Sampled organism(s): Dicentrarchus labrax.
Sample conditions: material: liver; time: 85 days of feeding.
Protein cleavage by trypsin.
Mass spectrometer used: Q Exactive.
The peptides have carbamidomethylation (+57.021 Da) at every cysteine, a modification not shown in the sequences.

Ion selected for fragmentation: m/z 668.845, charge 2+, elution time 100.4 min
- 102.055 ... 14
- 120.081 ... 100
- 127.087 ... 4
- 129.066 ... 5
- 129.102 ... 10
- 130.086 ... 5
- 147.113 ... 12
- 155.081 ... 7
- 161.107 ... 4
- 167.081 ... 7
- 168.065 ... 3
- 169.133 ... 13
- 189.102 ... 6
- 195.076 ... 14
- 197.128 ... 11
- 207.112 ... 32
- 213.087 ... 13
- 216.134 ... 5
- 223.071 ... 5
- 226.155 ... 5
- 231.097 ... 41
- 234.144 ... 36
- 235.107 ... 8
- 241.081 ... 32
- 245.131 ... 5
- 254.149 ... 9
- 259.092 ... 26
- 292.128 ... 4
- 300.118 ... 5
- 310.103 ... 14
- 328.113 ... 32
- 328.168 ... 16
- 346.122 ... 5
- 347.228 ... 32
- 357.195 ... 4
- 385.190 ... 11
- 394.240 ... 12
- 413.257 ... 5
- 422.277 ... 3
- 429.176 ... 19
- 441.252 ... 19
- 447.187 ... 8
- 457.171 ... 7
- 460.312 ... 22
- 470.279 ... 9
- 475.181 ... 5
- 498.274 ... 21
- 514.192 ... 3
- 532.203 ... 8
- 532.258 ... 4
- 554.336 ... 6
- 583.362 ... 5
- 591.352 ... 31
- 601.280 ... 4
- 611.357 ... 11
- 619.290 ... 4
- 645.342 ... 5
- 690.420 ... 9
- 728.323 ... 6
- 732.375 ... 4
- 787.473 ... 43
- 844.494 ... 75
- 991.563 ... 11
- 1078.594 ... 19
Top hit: EESFGPVMIISK
Reliability: very high, 99%
Alternative assignments: none
Molecular formula: C60H97N13O19S
Matched intensity: 79%
Bonds covered: 10 of 11
Species: Dicentrarchus labrax
Precursor neutral mass: 1335.675 Da
Identified fragments:
- a1, 102.055
- imm(F), 120.081
- GP-CO internal, 127.087
- y1-H2O, 129.102
- y1-NH3, 130.086
- y1, 147.113
- GP internal, 155.081
- PV-CO internal, 169.133
- PV internal, 197.128
- SF-CO internal, 207.112
- y2-H2O, 216.134
- a2, 231.097
- y2, 234.144
- SF internal, 235.107
- b2-H2O, 241.081
- MI internal, 245.131
- GPV internal, 254.149
- b2, 259.092
- SFG internal, 292.128
- b3-H2O, 328.113
- PVM internal, 328.168
- b3, 346.122
- y3, 347.228
- GPVM internal, 385.190
- y7^2, 394.240
- PVMI internal, 441.252
- y4, 460.312
- b4-H2O, 475.181
- b5-H2O, 532.203
- PVMII internal, 554.336
- y5, 591.352
- y6, 690.420
- b7-H2O, 728.323
- y7, 787.473
- y8, 844.494
- y9, 991.563
- y10, 1078.594